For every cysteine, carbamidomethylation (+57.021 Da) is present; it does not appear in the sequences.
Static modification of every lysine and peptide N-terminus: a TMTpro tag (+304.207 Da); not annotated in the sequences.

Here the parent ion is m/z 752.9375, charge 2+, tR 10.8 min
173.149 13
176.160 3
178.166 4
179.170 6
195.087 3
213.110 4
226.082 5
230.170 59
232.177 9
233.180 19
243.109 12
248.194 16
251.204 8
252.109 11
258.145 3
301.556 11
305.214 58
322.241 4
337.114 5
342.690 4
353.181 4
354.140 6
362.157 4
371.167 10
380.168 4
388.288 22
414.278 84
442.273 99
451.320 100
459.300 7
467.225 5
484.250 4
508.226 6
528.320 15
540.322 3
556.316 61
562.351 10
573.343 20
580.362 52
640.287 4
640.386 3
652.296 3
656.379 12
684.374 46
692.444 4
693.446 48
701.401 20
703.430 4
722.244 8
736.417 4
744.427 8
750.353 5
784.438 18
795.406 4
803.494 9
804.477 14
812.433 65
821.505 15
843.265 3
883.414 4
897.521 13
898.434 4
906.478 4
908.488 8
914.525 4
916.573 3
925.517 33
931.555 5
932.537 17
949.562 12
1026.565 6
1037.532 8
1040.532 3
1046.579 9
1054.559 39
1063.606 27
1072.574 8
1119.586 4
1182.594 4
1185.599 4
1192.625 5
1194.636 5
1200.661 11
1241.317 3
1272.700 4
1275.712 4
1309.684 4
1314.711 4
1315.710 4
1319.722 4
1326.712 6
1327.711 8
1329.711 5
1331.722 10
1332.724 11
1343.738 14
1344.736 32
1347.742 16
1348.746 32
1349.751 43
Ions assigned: 451.320 = y1 +K, 580.362 = y2 +E, 693.446 = y3 +L, 821.505 = y4 +Q, 949.562 = y5 +Q, 1063.606 = y6 +N, 442.273 = b1 +H, 556.316 = b2 +N, 684.374 = b3 +Q, 812.433 = b4 +Q, 925.517 = b5 +L, 1054.559 = b6 +E, 562.351 = y2-H2O, 803.494 = y4-H2O, 804.477 = y4-NH3, 931.555 = y5-H2O, 932.537 = y5-NH3, 1046.579 = y6-NH3, 795.406 = b4-NH3, 908.488 = b5-NH3, 1037.532 = b6-NH3, 414.278 = a1, 528.320 = a2, 656.379 = a3, 784.438 = a4, 897.521 = a5, 1026.565 = a6, 744.427 = prec-NH3++, 243.109 = int NQ, 371.167 = int NQQ, 484.250 = int NQQL, 305.214 = whole tag
Proposed peptide: HNQQLEK [99%]
Molecular formula: C53[13C]14H111N15[15N]4O19
Mass error: -3.3 ppm
Share of listed intensity explained: 61%
Cleavages seen: 6 of 6
Source protein: ERC protein 2 (Erc2, Q8K3M6)
Position in protein: 770-776
Protein's organism: Rattus norvegicus
Order not shown by the fragments: none

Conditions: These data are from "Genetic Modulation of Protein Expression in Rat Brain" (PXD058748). The specimen is from Rattus norvegicus. Sample details: material: whole brain. The protein sample was treated with trypsin for digestion. Data were collected with HCD fragmentation on Orbitrap Fusion.